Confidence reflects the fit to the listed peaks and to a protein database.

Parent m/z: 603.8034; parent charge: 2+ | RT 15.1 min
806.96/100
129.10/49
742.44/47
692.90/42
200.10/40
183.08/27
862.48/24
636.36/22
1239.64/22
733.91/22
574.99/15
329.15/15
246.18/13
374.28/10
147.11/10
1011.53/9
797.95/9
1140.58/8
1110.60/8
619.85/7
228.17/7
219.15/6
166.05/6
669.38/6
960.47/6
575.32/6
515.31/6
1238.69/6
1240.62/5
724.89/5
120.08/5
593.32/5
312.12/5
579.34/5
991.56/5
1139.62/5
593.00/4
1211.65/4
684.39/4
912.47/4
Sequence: VFEEEGIAQGK (60%)
Fragment annotation:
| m/z | ion |
|---|---|
| 120.08 | imm F |
| 129.10 | y1-H2O |
| 147.11 | y1 |
| 219.15 | a2 |
| 960.47 | y9 |

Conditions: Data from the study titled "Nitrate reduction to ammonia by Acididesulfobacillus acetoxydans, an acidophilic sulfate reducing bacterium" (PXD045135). organism=Acididesulfobacillus acetoxydans. The sample: strain: DSM 29876; material: cells; medium: anoxic basal medium with glycerol and yeast extract; time: mid-exponential phase; treatment: sulfate as electron acceptor (20 mM sulfate). The enzyme used for digestion was trypsin. The fragmentation method was HCD, and the measurements were made on Orbitrap Exploris 480.